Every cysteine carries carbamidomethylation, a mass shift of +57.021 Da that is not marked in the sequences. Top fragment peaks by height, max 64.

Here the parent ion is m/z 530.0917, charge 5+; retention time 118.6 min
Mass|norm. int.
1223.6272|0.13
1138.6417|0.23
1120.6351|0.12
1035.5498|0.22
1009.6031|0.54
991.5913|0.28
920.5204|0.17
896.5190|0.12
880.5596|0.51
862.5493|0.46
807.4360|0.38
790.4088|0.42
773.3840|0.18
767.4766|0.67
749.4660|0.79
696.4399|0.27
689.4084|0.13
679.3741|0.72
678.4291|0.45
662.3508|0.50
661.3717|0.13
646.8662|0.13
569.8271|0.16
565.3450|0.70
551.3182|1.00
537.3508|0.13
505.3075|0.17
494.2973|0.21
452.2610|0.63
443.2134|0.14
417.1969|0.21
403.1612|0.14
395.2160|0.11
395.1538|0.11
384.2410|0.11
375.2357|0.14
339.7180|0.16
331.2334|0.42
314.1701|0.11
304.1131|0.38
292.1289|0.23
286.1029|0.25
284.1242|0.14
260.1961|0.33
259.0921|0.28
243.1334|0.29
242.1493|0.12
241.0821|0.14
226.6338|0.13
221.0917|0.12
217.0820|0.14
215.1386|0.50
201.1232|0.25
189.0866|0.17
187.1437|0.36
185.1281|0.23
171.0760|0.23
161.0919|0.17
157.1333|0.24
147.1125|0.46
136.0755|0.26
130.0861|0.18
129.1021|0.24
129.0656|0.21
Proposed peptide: EIARLLALEEATLSTDLQQGYALK [99%]
Mods: none
Formula: C117H196N30O39
Monoisotopic mass: 2645.4276 Da
Share of listed intensity explained: 90%
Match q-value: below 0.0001
Stretches of unproven order: E1-I2, R4-L6, A11-L13, S14-T15
Fragment matches:
  129.10 y1-H2O+
  130.09 y1-NH3+
  136.08 imm Y
  147.11 y1+
  157.13 int IA-CO
  161.09 int ST-CO
  171.08 int ST-H2O
  185.13 int IA
  189.09 int ST
  201.12 int LS
  215.14 a2+
  217.08 int TD
  221.09 int GY
  226.63 b4-H2O++
  241.08 int EE-H2O
  242.15 int LQ
  243.13 b2+
  259.09 int EE
  260.20 y2+
  286.10 int STD-H2O
  292.13 int GYA
  304.11 int STD
  314.17 b3+
  331.23 y3+
  339.72 b6-H2O++
  375.24 b7-H2O++
  384.24 b7++
  417.20 int LSTD
  443.21 int ALEE
  452.26 b4-H2O+
  494.30 y4+
  505.31 b9++
  551.32 y5+
  565.35 b5-H2O+
  569.83 b10++
  646.87 b12-H2O++
  662.35 y6-NH3+
  678.43 b6-H2O+
  679.37 y6+
  696.44 b6+
  749.47 b7-H2O+
  767.48 b7+
  790.41 y7-NH3+
  807.44 y7+
  862.55 b8-H2O+
  880.56 b8+
  920.52 y8+
  991.59 b9-H2O+
  1009.60 b9+
  1035.55 y9+
  1120.64 b10-H2O+
  1138.64 b10+
  1223.63 y11+

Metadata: The protein sample was treated with trypsin for digestion. The instrument in this experiment was Orbitrap Exploris 480; ions were fragmented by HCD.